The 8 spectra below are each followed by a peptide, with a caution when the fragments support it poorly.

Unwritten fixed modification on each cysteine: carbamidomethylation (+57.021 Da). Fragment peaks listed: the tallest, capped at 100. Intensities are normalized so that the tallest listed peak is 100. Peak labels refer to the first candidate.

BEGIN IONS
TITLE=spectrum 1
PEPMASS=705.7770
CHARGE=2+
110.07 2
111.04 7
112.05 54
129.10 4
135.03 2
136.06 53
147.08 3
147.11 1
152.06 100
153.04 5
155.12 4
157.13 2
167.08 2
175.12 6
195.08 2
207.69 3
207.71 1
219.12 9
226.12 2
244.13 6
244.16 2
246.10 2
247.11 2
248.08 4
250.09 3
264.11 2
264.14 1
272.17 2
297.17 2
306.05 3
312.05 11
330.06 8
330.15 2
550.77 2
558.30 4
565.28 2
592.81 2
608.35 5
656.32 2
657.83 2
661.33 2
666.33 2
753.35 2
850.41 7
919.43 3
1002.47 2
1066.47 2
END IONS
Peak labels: y1+ (175.12); y5+ (565.28); y6+ (666.33); y7+ (753.35); y8+ (850.41); b2+ (247.11); y9-H3PO4+ (919.43); y10-H3PO4+ (1066.47); b3-CH4SO+ (330.15); a2+ (219.12)
Candidate sequences:
- M(+15.99)VM(+15.99)S(+79.97)PSTSATMR, probability 90%
Modified residues: oxidation on M1, oxidation on M3 and phosphorylation on S4
Formula: C51H92N15O23PS3
Bonds covered: 6 of 11
Neutral mass: 1409.539 Da

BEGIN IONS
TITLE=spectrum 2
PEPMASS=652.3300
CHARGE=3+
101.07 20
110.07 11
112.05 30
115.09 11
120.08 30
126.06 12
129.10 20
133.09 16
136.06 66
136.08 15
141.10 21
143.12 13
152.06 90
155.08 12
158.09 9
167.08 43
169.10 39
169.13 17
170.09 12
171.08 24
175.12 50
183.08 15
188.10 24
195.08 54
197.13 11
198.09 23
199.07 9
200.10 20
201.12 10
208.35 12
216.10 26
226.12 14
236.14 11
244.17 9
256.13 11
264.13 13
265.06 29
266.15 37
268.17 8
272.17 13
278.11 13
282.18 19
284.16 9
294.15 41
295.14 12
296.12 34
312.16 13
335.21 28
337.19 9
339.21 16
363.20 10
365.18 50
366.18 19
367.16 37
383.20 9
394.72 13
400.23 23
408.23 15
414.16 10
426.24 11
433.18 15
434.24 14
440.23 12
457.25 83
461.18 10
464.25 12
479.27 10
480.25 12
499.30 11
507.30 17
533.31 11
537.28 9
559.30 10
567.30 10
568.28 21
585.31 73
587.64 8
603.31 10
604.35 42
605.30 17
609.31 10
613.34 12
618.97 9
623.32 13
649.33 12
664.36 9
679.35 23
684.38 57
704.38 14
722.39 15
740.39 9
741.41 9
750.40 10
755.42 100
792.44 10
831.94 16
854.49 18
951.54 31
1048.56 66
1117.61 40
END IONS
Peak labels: y1+ (175.12); y4+ (400.23); y5+ (457.25); y6+ (585.31); y7+ (684.38); y8+ (755.42); y9+ (854.49); y10+ (951.54); b2+ (216.10); b8+ (740.39); y1-NH3+ (158.09); y4-NH3+ (383.20); y5-NH3+ (440.23); y6-NH3+ (568.28); y12-H3PO4+ (1117.61); y12-H3PO4++ (559.30); b2-H2O+ (198.09); b2-NH3+ (199.07); b3-NH3+ (296.12); b4-H2O+ (366.18); b4-NH3+ (367.16); b5-H2O+ (479.27); b5-NH3+ (480.25); b7-H2O+ (623.32); b8-H2O+ (722.39); a1+ (101.07); a2+ (188.10); int PGA (226.12); int SPA (256.13); int PVA (268.17); int PAL (282.18); int PALG (339.21); int VPS(+79.97)P (461.18)
Candidate sequences:
- QSPALGSVPS(+79.97)PVAVQGPGAR, probability 98%
Modified residues: phosphorylation on S10
Formula: C81H136N25O29P
Bonds covered: 10 of 19
Neutral mass: 1953.968 Da

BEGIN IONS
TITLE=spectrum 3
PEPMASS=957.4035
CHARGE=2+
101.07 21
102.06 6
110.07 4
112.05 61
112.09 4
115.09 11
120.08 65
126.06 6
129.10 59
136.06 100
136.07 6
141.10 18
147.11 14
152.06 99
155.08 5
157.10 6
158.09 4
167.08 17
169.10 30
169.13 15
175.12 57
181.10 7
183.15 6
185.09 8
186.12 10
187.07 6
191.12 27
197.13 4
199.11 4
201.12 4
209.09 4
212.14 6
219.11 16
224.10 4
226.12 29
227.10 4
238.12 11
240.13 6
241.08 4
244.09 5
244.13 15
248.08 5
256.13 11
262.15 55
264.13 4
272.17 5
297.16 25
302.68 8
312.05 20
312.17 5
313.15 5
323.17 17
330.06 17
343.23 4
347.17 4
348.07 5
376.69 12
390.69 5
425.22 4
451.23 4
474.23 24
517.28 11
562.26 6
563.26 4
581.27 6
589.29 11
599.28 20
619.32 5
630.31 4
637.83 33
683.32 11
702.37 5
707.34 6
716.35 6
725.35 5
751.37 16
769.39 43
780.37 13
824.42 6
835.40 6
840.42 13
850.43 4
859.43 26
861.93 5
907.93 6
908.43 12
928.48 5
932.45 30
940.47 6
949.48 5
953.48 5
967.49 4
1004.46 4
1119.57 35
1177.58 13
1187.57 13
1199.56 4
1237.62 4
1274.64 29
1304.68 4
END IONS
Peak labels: y1+ (175.12); y2+ (262.15); y4+ (474.23); y7+ (769.39); y8+ (840.42); b2+ (244.13); y1-NH3+ (158.09); y7-H2O+ (751.37); y11-H3PO4+ (1119.57); y11-H2O+ (1199.56); b2-H2O+ (226.12); b2-NH3+ (227.10); b3-H3PO4+ (313.15); b7-H3PO4+ (599.28); imm R-NH3 (112.09)
Candidate sequences:
- KDS(+79.97)TGGAPS(+79.97)IAPPTPDSR, probability 80%
- KDST(+79.97)GGAPS(+79.97)IAPPTPDSR, probability 20%
Same sequence; the site is what is uncertain.
Neutral mass: 1912.792 Da

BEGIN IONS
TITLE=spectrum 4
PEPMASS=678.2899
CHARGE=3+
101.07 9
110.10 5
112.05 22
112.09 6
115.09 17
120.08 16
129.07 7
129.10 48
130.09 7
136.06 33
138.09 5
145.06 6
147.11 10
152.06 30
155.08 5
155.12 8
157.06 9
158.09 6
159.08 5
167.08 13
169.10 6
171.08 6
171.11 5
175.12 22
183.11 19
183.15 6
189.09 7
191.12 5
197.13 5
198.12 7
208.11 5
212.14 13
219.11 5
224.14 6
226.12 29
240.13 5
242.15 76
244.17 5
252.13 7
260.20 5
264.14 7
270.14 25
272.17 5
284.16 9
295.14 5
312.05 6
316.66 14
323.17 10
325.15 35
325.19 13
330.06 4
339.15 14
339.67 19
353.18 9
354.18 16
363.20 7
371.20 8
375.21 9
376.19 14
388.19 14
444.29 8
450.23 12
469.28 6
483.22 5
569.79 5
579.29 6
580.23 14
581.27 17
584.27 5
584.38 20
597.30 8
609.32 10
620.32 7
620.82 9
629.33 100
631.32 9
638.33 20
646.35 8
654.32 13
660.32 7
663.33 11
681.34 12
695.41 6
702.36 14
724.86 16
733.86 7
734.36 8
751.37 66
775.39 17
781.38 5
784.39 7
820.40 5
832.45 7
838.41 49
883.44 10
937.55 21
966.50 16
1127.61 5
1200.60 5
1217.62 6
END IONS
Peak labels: y1+ (175.12); y3+ (363.20); y4+ (450.23); y5+ (597.30); y6+ (654.32); y7+ (751.37); y7++ (376.19); y8+ (838.41); y9+ (966.50); y1-NH3+ (158.09); y5-H2O+ (579.29); y8-H2O+ (820.40); y15-H3PO4++ (733.86); y16-H3PO4++ (784.39); b2-H3PO4+ (157.06); b3-H3PO4+ (270.14); b4-H3PO4+ (371.20); imm R-NH3 (112.09); imm F (120.08); y15-H3PO4++ 13C (734.36)
Candidate sequences:
- SS(+79.97)LTS(+79.97)GSSSIKSPGFSTSR, probability 25%
- S(+79.97)SLTS(+79.97)GSSSIKSPGFSTSR, probability 15%
- SS(+79.97)LTSGS(+79.97)SSIKSPGFSTSR, probability 15%
- SS(+79.97)LTSGSS(+79.97)SIKSPGFSTSR, probability 10%
Same sequence; the site is what is uncertain.
Neutral mass: 2031.848 Da

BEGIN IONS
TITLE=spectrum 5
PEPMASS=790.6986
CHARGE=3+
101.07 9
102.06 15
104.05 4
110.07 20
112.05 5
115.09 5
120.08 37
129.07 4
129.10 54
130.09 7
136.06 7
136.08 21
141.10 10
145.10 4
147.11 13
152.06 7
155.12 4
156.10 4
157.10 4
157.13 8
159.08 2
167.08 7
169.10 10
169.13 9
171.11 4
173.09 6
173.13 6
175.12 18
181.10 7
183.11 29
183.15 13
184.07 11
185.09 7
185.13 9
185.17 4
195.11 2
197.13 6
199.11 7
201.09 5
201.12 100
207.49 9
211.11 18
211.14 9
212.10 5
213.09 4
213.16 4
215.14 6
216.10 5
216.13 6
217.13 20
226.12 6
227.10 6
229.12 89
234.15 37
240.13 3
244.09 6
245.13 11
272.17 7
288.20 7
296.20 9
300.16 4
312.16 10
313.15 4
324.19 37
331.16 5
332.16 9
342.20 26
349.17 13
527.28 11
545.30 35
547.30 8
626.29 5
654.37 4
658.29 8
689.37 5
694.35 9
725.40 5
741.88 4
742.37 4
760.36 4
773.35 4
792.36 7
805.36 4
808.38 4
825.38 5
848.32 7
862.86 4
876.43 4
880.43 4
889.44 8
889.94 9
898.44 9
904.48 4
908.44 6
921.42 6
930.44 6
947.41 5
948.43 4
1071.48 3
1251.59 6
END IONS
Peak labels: y1+ (147.11); y2+ (234.15); y3+ (349.17); y5+ (545.30); y19++ (1071.48); b2+ (229.12); b3+ (342.20); y1-H2O+ (129.10); y1-NH3+ (130.09); y2-H2O+ (216.13); y3-H2O+ (331.16); y5-H2O+ (527.28); y15-H3PO4++ (808.38); y17-H3PO4++ (930.44); b2-H2O+ (211.11); b3-H2O+ (324.19); a1+ (102.06); a2+ (201.12); int AP-CO (141.10); int LA-CO (157.13); int AP (169.10); int PV-CO (169.13); int LA (185.13); int VL-CO (185.17); int PV (197.13); int VL (213.16); int TN (216.10); int PF-CO (217.13); int PF (245.13); int PVD (312.16); int PFS (332.16); imm M (104.05); imm H (110.07); imm F (120.08)
Candidate sequences:
- EVLAPFSM(+15.99)SHTNGRTT(+79.97)PVDSK, probability 45%
- EVLAPFS(+79.97)M(+15.99)SHTNGRTTPVDSK, probability 15%
- EVLAPFSM(+15.99)S(+79.97)HTNGRTTPVDSK, probability 10%
- EVLAPFSM(+15.99)SHT(+79.97)NGRTTPVDSK, probability 10%
Same sequence; the site is what is uncertain.
Neutral mass: 2369.074 Da

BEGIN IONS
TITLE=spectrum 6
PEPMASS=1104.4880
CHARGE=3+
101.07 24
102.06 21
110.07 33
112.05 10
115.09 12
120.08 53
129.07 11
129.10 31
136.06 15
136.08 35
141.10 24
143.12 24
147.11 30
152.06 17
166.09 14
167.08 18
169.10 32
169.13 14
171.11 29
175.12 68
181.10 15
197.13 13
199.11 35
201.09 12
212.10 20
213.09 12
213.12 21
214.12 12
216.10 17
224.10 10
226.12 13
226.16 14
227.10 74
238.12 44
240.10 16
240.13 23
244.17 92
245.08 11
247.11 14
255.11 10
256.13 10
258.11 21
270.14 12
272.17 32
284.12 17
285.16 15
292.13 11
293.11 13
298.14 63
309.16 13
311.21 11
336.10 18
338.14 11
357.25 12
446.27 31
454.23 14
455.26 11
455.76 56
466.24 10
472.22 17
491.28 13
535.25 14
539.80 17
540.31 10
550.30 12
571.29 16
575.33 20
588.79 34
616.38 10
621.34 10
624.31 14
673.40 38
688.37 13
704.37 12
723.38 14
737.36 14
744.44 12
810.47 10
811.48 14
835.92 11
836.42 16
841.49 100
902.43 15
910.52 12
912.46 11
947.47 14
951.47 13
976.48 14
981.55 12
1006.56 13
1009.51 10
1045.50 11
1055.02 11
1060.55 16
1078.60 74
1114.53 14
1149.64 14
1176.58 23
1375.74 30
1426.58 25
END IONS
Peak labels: y1+ (175.12); y4+ (446.27); y6+ (616.38); y7+ (673.40); y8+ (744.44); y9+ (841.49); y12+ (1176.58); y12++ (588.79); y13++ (624.31); y15++ (737.36); b2+ (171.11); b5+ (550.30); b6+ (621.34); b9+ (836.42); y10-H3PO4+ (910.52); y10-H3PO4++ (455.76); y11-H3PO4+ (981.55); y11-H3PO4++ (491.28); y12-H3PO4+ (1078.60); y12-H3PO4++ (539.80); y13-H3PO4+ (1149.64); y13-H3PO4++ (575.33); y15-H3PO4+ (1375.74); y15-H3PO4++ (688.37); b7-H2O+ (704.37); b11-H3PO4+ (976.48); a2+ (143.12); int TGG (216.10); int PAG (226.12); int APA (240.13); int PEA (298.14); int PAS(+79.97) (336.10); imm Q (101.07); imm E (102.06); imm H (110.07); imm Y (136.08)
Candidate sequences:
- GLELHATGGS(+79.97)ASQEQYEPEAPAS(+79.97)PAGGISALR, probability 55%
- GLELHATGGSAS(+79.97)QEQYEPEAPAS(+79.97)PAGGISALR, probability 35%
- GLELHAT(+79.97)GGSASQEQYEPEAPAS(+79.97)PAGGISALR, probability 10%
Same sequence; the site is what is uncertain.
Neutral mass: 3310.442 Da

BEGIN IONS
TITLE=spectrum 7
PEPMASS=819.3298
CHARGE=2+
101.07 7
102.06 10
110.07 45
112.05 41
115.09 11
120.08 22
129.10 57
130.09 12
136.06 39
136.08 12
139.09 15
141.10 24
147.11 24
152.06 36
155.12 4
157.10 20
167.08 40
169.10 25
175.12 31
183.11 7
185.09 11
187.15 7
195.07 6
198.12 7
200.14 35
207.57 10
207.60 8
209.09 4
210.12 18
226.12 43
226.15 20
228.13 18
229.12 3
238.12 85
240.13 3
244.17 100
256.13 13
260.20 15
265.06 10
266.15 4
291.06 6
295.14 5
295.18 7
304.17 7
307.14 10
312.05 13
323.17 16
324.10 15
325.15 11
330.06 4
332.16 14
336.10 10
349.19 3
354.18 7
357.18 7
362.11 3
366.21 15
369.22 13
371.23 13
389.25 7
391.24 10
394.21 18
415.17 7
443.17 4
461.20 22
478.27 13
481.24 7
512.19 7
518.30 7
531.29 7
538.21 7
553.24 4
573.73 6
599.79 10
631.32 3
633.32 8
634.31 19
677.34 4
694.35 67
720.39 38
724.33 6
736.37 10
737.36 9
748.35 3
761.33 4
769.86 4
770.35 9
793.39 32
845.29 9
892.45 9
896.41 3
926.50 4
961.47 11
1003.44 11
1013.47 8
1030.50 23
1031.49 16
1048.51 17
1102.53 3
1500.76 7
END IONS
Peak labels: y1+ (147.11); y2+ (244.17); y3+ (391.24); y4+ (478.27); y7+ (736.37); y8+ (793.39); y9+ (892.45); y11++ (573.73); b2+ (157.10); b3+ (324.10); b8+ (845.29); y1-NH3+ (130.09); y2-H2O+ (226.15); y10-H3PO4+ (961.47); y11-H3PO4+ (1048.51); b2-H2O+ (139.09); b3-H3PO4+ (226.12); b4-H3PO4+ (323.17); b5-H3PO4+ (394.21); b6-H3PO4+ (481.24); a2+ (129.10); parent-H3PO4++ (770.35); int PAS-H2O (238.12); int PAS (256.13); int SFP (332.16); int S(+79.97)PA (336.10); imm F (120.08)
Candidate sequences:
- GVS(+79.97)PASS(+79.97)VGGSNSFPK, probability 85%
Modified residues: phosphorylation on S3 and phosphorylation on S7
Formula: C63H102N18O29P2
Bonds covered: 10 of 15
Neutral mass: 1636.645 Da

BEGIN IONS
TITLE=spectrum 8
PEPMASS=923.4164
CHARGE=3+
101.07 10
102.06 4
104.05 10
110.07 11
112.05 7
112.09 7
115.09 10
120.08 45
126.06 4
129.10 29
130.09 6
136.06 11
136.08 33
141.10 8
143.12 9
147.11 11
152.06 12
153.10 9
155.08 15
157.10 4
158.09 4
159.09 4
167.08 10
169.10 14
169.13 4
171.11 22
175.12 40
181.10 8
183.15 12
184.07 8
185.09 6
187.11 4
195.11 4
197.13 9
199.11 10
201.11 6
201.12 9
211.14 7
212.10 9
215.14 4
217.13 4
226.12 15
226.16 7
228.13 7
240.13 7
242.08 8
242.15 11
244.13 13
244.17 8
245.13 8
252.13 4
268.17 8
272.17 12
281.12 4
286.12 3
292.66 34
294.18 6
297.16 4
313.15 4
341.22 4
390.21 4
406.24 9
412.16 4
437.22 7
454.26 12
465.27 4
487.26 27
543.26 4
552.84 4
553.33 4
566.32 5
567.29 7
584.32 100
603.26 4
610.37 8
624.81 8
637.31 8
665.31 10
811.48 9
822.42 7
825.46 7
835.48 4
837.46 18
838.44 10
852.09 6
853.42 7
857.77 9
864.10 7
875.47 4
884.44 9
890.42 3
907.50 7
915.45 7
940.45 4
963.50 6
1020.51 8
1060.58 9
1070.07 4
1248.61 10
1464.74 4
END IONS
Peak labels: y1+ (175.12); y4+ (390.21); y5+ (487.26); y5++ (244.13); y6+ (584.32); y6++ (292.66); y9+ (837.46); b2+ (171.11); b3+ (242.15); b4+ (341.22); y1-NH3+ (158.09); y6-NH3+ (567.29); y11-H3PO4+ (963.50); y14-H3PO4+ (1248.61); y14-H3PO4++ (624.81); b2-H2O+ (153.10); a2+ (143.12); int GAV (228.13); int PPG (252.13); int GMP (286.12); int VPP (294.18); int PGSA (313.15); imm M (104.05); imm R-NH3 (112.09); imm F (120.08); imm W (159.09)
Candidate sequences:
- LGAVSGGSGWAFGSGMPMGGS(+79.97)PGVPPGSAR, probability 90%
Modified residues: phosphorylation on S21
Formula: C116H179N34O39PS2
Bonds covered: 8 of 29
Neutral mass: 2767.227 Da

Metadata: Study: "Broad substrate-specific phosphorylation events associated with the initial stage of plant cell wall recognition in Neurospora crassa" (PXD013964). The sample was obtained from Neurospora crassa. Protease for the digest: trypsin. The measurements were made on Q Exactive.